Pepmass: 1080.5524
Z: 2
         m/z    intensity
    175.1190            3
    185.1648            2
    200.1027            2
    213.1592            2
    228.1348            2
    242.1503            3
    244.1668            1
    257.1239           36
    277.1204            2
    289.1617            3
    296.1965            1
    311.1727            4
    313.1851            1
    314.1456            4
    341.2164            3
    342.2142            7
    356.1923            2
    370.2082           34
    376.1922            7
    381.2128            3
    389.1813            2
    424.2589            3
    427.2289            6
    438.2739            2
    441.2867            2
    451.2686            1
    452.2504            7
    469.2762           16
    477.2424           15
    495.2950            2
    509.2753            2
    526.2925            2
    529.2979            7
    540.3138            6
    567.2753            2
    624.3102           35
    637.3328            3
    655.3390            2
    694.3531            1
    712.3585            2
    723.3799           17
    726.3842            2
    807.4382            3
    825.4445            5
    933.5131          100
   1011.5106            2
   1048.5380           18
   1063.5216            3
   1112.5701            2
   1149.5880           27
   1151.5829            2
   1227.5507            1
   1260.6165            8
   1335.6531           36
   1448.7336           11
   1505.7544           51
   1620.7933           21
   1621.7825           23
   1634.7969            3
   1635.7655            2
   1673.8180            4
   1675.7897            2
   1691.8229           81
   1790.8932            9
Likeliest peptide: GAQLVADGLE(cam)TDPIVFTSNR
Probability: 90%
Theoretical neutral mass: 2159.0859 Da
Precursor mass error: +2.0 ppm
Matched intensity: 86%
Neutral mass: 2159.090 Da
Stretches of unproven order: G1-Q3, P13-I14
Ions assigned: 175.1190: y1, 185.1648: internal LV-CO, 200.1027: internal AQ, 213.1592: internal LV, 242.1503: internal QL, 257.1239: b3, 289.1617: y2, 313.1851: internal AQL, 341.2164: internal QLV, 342.2142: a4, 370.2082: b4, 376.1922: y3, 451.2686: b5-H2O, 452.2504: b5-NH3, 469.2762: b5, 477.2424: y4, 540.3138: b6, 624.3102: y5, 637.3328: b7-H2O, 655.3390: b7, 694.3531: b8-H2O, 712.3585: b8, 723.3799: y6, 807.4382: b9-H2O, 825.4445: b9, 933.5131: y8, 1011.5106: b10, 1048.5380: y9, 1149.5880: y10, 1335.6531: y11, 1448.7336: y12, 1505.7544: y13, 1620.7933: y14, 1673.8180: y15-H2O, 1691.8229: y15, 1790.8932: y16

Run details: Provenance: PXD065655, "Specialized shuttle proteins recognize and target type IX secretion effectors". The sample was obtained from Flavobacterium johnsoniae. Experimental condition: strain: CJ1827 (streptomycin-resistant derivative of ATCC 17061); material: cell lysate; medium: Casitone Yeast Extract (CYE); extract: anti-GFP co-immunoprecipitation after DSSO cross-linking. Digest: trypsin. For these measurements the instrument was Q Exactive Plus. Fragments with a clear isotope pattern were recalculated as singly charged ions.